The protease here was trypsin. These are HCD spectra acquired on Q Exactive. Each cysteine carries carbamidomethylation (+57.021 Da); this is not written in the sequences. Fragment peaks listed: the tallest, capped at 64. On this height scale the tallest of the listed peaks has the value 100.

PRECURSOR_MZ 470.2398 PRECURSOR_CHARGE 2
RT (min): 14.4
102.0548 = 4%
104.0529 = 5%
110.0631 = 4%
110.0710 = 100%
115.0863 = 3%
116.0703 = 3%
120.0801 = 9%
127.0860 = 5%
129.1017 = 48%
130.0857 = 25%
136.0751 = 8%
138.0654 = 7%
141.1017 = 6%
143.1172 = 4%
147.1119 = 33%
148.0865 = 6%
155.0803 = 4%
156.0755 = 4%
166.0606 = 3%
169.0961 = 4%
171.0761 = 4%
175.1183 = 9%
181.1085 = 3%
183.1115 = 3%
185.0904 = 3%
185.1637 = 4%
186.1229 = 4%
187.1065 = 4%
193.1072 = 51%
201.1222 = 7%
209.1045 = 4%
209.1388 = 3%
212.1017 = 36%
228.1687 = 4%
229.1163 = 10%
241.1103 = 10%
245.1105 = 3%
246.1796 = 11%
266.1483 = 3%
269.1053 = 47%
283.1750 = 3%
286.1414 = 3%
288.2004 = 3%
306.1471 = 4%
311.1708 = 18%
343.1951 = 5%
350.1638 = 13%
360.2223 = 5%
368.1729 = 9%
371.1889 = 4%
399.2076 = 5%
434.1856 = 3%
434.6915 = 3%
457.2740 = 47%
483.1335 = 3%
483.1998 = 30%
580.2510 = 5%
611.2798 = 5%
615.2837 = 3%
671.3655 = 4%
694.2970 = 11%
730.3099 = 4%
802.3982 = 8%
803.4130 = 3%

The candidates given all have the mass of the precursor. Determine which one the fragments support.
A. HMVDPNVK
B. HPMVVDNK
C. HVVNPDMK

Option A, HMVDPNVK. For the b and y ions, the match counts are 10 for A, 2 for B and 2 for C.

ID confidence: 99%
Peak assignments:
* 147.11 = y1
* 246.18 = y2
* 360.22 = y3
* 457.27 = y4
* 671.37 = y6
* 269.11 = b2
* 368.17 = b3
* 483.20 = b4
* 580.25 = b5
* 694.30 = b6
* 129.10 = y1-H2O
* 130.09 = y1-NH3
* 228.17 = y2-H2O
* 343.20 = y3-NH3
* 350.16 = b3-H2O
* 241.11 = a2
* 212.10 = internal PN
* 311.17 = internal PNV
* 104.05 = immonium M
* 110.07 = immonium H